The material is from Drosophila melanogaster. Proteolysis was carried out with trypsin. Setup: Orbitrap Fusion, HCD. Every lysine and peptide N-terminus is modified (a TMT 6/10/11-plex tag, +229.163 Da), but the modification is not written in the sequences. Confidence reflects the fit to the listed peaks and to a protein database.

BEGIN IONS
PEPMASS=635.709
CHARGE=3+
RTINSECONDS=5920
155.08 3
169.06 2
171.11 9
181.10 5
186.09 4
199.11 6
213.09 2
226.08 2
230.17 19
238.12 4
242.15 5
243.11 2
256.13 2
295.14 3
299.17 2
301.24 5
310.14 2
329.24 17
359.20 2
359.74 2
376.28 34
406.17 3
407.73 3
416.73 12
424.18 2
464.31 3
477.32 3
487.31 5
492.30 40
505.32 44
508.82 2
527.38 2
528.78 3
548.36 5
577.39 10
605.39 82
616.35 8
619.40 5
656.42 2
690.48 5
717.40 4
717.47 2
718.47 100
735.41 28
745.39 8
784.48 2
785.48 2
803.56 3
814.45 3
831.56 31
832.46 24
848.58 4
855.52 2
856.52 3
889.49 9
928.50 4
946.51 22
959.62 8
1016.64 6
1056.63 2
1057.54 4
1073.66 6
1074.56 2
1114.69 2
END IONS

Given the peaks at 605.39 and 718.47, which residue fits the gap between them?
With a residue mass of 113.08, leucine or isoleucine (L/I) matches the gap of 113.08.

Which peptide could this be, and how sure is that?
VYILLQGGPTEEK, 99%

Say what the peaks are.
{"155.08": "int(GP)", "171.11": "int(PT-CO)", "181.10": "int(PT-H2O)", "186.09": "int(QG)", "199.11": "int(PT)", "230.17": "intact tag", "238.12": "int(GPT-H2O)", "242.15": "int(LQ)", "243.11": "int(QGG)", "256.13": "int(GPT)", "299.17": "int(LQG)", "301.24": "a1", "329.24": "b1", "359.20": "y4-H2O++", "376.28": "y1", "407.73": "y5-H2O++", "416.73": "y5++", "464.31": "a2", "487.31": "y2-H2O", "492.30": "b2", "505.32": "y2", "528.78": "y8-H2O++", "577.39": "a3", "605.39": "b3", "616.35": "y3-H2O", "690.48": "a4", "717.40": "y4-H2O", "718.47": "b4", "735.41": "y4", "803.56": "a5", "814.45": "y5-H2O", "831.56": "b5", "832.46": "y5", "889.49": "y6", "928.50": "y7-H2O", "946.51": "y7", "959.62": "b6", "1016.64": "b7", "1056.63": "b8-NH3", "1057.54": "y8-NH3", "1073.66": "b8", "1074.56": "y8"}

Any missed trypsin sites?
None present.